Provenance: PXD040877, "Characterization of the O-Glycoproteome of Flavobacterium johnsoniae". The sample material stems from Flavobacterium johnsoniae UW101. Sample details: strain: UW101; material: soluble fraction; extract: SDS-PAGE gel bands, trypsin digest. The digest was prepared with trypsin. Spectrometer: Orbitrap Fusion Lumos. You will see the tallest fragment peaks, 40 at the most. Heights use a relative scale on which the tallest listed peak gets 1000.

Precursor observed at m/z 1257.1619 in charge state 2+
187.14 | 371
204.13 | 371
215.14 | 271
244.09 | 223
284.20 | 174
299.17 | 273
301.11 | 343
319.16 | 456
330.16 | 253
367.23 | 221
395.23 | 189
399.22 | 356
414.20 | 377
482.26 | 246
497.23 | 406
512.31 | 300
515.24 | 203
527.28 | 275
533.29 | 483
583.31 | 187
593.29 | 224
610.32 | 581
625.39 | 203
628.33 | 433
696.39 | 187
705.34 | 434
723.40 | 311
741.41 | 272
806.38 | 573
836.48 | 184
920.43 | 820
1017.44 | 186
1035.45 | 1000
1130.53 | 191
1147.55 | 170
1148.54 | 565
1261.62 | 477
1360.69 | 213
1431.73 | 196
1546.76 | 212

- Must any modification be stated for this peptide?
  Yes. Present: deamidation on N15.

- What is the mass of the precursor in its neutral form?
  Result 2512.309 Da; calc: (m/z − 1.00728) × 2.

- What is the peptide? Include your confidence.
  1) TLDQGLILLDAVILN(deam)NTGDTIDGK (strong, 95%)

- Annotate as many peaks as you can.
  187.14: a2
204.13: y2
215.14: b2
244.09: int(DQ)
284.20: int(GLI)
299.17: int(QGL)
301.11: int(DQG)
319.16: y3
330.16: b3
399.22: int(LDAV)
414.20: int(LDQG)
497.23: b5-H2O
515.24: b5
533.29: y5
610.32: b6-H2O
628.33: b6
705.34: y7
723.40: b7-H2O
741.41: b7
806.38: y8
836.48: b8-H2O
920.43: y9
1017.44: y10-H2O
1035.45: y10
1130.53: y11-H2O
1148.54: y11
1261.62: y12
1360.69: y13
1431.73: y14
1546.76: y15

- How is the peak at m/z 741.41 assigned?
  The ion b7 gives the peak at m/z 741.41; it corresponds to the first 7 residues (TLDQGLI), charge 1+.

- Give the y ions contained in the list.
  y2, y3, y5, y7, y8, y9, y10, y11, y12, y13, y14 and y15.